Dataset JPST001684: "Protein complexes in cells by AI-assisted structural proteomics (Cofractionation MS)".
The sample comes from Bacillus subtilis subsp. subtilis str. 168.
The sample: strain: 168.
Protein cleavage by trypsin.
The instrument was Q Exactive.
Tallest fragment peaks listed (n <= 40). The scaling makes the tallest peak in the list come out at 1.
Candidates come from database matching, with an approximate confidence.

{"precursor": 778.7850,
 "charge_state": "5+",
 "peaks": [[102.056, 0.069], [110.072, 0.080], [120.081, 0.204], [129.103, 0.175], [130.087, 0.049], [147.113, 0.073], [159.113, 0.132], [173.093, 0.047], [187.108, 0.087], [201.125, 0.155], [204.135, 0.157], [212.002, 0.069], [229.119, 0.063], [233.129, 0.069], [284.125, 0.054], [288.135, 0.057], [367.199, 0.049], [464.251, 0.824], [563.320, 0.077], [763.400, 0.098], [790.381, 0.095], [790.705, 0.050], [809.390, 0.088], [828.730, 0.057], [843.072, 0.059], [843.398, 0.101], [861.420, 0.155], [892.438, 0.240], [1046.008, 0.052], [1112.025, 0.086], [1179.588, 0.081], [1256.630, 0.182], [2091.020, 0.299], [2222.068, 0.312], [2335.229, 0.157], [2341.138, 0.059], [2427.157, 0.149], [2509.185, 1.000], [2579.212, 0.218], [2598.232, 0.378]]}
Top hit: ATEMKPFLMKPNHHELGEMFGTAITSVEEAVPYGK 90%
PTMs: none
Calculated monoisotopic mass: 3888.8889 Da
Precursor error: -0.1 ppm
Explained intensity: 76%
Backbone bonds with an ion: 15 of 34
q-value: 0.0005
Species: Bacillus subtilis
Observed mass: 3888.889 Da
Residues the ladder does not order: A1-T2, E3-E18, T25-V27, E29-A30
Identified fragments: 102.056 (immonium E), 110.072 (immonium H), 120.081 (immonium F), 129.103 (y1-H2O), 130.087 (y1-NH3), 147.113 (y1), 173.093 (b2), 187.108 (y2-NH3), 201.125 (int VE-CO), 204.135 (y2), 229.119 (int VE), 284.125 (b3-H2O), 367.199 (y3), 464.251 (y4), 563.320 (y5), 763.400 (y7), 790.381 (b20+++), 809.390 (b21+++), 843.072 (b22+++), 892.438 (y8), 1046.008 (b18++), 1179.588 (y11), 2091.020 (b18), 2222.068 (b19), 2509.185 (b22-H2O), 2598.232 (b23)